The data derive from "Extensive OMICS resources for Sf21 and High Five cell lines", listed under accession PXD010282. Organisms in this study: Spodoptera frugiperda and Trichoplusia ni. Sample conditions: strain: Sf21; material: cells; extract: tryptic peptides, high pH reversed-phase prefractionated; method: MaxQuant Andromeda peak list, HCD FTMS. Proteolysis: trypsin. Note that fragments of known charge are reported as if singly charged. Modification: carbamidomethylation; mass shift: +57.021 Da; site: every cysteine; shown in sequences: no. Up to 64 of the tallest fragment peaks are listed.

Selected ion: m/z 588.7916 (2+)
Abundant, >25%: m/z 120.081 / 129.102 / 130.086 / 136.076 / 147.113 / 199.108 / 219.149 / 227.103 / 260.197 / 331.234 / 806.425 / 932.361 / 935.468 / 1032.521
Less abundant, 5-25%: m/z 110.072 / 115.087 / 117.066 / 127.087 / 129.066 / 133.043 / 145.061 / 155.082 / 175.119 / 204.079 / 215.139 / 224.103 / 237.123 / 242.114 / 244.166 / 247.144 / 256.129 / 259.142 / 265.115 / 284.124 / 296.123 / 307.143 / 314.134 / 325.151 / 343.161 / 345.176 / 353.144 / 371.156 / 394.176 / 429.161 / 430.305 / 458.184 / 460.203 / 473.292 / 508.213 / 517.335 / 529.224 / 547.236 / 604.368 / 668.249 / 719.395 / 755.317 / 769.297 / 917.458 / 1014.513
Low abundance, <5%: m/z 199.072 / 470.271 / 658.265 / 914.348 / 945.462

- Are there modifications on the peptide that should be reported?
  Negative.

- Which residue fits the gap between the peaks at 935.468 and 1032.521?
  The distance between the peaks is 97.053, which fits the residue mass of proline (P), 97.053.

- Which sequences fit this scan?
  SGPESDSSVALK
ID confidence: firm

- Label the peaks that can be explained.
  117.066 [a_2], 127.087 [GP-CO internal], 129.102 [y_1-H2O], 130.086 [y_1-NH3], 145.061 [b_2], 147.113 [y_1], 155.082 [GP internal], 199.108 [PE-CO internal], 224.103 [b_3-H2O], 227.103 [PE internal], 242.114 [b_3], 260.197 [y_2], 284.124 [GPE internal], 296.123 [PES-H2O internal], 314.134 [PES internal], 331.234 [y_3], 343.161 [a_4], 345.176 [SSVA internal], 353.144 [b_4-H2O], 371.156 [b_4], 429.161 [PESD internal], 430.305 [y_4], 458.184 [b_5], 517.335 [y_5], 604.368 [y_6], 719.395 [y_7], 806.425 [y_8], 917.458 [y_9-H2O], 935.468 [y_9], 1014.513 [y_10-H2O], 1032.521 [y_10]

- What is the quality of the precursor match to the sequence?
  The calculated m/z equals 588.7908; accordingly, the error equals +1.4 ppm.

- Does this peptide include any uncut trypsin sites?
  It has none.

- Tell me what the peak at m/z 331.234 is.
  The ion y_3 accounts for m/z 331.234: the last 3 residues (ALK), charge 1+.

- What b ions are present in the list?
  b2, b3, b4 and b5.